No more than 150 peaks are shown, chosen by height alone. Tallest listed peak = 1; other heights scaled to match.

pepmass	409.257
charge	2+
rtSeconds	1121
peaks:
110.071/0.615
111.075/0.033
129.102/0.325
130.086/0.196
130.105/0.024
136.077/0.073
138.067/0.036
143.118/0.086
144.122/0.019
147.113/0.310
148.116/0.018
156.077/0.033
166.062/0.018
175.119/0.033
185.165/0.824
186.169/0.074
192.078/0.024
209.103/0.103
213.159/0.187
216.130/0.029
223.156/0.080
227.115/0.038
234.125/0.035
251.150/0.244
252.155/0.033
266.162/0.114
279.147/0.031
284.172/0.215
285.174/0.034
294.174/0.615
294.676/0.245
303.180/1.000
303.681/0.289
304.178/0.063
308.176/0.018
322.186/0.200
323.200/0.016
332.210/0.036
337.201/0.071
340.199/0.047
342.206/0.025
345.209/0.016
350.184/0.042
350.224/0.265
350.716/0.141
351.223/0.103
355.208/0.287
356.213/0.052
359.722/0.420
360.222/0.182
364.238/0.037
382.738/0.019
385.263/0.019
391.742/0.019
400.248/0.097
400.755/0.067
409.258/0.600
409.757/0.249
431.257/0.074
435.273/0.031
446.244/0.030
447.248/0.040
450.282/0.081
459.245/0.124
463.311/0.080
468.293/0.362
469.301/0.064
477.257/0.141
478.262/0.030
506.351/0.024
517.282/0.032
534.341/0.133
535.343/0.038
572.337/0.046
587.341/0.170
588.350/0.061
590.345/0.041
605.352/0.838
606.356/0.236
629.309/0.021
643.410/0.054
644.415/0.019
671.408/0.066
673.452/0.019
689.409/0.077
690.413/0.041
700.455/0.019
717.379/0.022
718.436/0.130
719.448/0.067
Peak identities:
147.113  y1
284.172  y2
355.208  y3
468.293  y4
605.352  y5
303.180  y5^2
718.436  y6
359.722  y6^2
213.159  b2
534.341  b5
129.102  y1-H2O
130.086  y1-NH3
266.162  y2-H2O
337.201  y3-H2O
450.282  y4-H2O
332.210  b3-H2O
185.165  a2
400.248  prec-H2O^2
409.258  prec^2
209.103  internal-AH
223.156  internal-LH-CO
251.150  internal-LH
322.186  internal-HLA
364.238  internal-LHL
435.273  internal-LHLA
459.245  internal-HLAH
110.071  imm. H
111.075  imm. H isotope
130.105  y1-H2O isotope
148.116  y1 isotope
186.169  a2 isotope
252.155  internal-LH isotope
285.174  y2 isotope
303.681  y5^2 isotope
356.213  y3 isotope
360.222  y6^2 isotope
409.757  prec^2 isotope
535.343  b5 isotope
606.356  y5 isotope
Sequences that fit:
* VLHLAHK (0.99)
Chemical formula: C38H64N12O8; Cleavages seen: 6 of 6; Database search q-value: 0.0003; Species: Rattus norvegicus; Measured neutral mass: 816.499 Da; Order not shown by the fragments: none

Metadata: The analysed material came from Rattus norvegicus. Sample details: strain: BXH6 recombinant inbred; material: liver; genotype: Tuft1 nonsense mutant. The protein sample was treated with trypsin for digestion. Spectra from Orbitrap Exploris 480, fragmentation method HCD.